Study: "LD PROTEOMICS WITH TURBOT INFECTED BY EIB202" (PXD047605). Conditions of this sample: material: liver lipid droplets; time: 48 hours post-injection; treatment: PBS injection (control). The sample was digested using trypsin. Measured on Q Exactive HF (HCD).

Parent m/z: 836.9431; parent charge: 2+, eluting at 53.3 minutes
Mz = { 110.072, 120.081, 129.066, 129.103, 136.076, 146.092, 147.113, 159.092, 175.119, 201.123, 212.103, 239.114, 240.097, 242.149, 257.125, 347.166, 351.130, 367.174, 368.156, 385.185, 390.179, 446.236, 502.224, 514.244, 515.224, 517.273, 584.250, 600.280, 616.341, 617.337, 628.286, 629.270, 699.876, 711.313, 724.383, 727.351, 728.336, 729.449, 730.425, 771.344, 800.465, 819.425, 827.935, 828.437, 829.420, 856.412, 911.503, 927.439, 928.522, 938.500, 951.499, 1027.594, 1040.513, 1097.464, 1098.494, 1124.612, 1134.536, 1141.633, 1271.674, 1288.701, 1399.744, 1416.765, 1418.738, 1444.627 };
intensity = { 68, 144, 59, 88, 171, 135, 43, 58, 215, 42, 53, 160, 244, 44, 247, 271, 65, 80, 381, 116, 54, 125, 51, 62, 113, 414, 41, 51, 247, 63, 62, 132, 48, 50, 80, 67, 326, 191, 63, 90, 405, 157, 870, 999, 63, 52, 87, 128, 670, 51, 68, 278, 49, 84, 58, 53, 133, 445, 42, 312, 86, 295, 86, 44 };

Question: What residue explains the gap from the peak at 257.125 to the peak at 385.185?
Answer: Between the peaks lies a gap of 128.060, matching glutamine (Q), for which the residue mass is 128.059.

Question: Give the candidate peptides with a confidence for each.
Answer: QQQFNVQALVAVGDR
Certainty: 99%
Next best: n/a

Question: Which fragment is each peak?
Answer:
- 828.44: p-NH3++
- 827.94: p-H2O++
- 928.52: y9+
- 1141.63: y11+
- 517.27: y5+
- 800.47: y8+
- 368.16: b3-NH3+
- 728.34: b6-NH3+
- 1288.70: y12+
- 1416.77: y13+
- 1027.59: y10+
- 347.17: y3+
- 616.34: y6+
- 257.13: b2+
- 240.10: b2-NH3+
- 175.12: y1+
- 239.11: b2-H2O+
- 120.08: imm. F
- 629.27: b5-NH3+
- 927.44: b8-NH3+
- 446.24: y4+
- 385.19: b3+
- 515.22: b4-NH3+
- 911.50: y9-NH3+
- 1399.74: y13-NH3+
- 367.17: b3-H2O+
- 727.35: b6-H2O+
- 628.29: b5-H2O+
- 514.24: b4-H2O+
- 390.18: int(QFN)
- 1124.61: y11-NH3+
- 1040.51: b9-NH3+
- 699.88: y13-H2O++
- 1271.67: y12-NH3+